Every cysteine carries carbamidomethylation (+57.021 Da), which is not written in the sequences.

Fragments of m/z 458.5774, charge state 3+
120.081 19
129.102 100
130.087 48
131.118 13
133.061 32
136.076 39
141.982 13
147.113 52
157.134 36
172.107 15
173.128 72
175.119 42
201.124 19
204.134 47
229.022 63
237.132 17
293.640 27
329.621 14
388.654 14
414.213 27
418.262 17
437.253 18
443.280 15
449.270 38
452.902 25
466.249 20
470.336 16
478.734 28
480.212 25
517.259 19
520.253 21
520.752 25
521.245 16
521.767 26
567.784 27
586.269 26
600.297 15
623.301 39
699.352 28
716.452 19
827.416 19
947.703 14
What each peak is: 147.113 [y_1 +K] | 204.134 [y_2 +G] | 418.262 [y_4 +TL] | 586.269 [b_4] | 293.640 [b_4^2+] | 699.352 [b_5 +L] | 827.416 [b_6 +Q] | 414.213 [b_6^2+] | 478.734 [b_7^2+ +E] | 129.102 [y_1-H2O] | 130.087 [y_1-NH3] | 201.124 [y_4-NH3^2+] | 520.253 [b_8-H2O^2+] | 520.752 [b_8-NH3^2+] | 452.902 [prec-NH3^3+] | 136.076 [imm Y]
Peptide: HRYELQETLGK (99%)
Mods: none; Intensity explained: 46%; Backbone bonds with an ion: 6 of 10; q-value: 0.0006; Observed mass: 1372.710 Da; Order taken from the database: H1-E4, T8-L9

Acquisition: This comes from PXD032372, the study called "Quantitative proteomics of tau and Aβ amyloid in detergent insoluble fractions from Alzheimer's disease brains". This sample is of Homo sapiens origin. Recorded for this sample: material: frontal cortex; clinical group: Alzheimer's disease. Protease: trypsin. Note that the data were acquired on Orbitrap Eclipse with HCD fragmentation.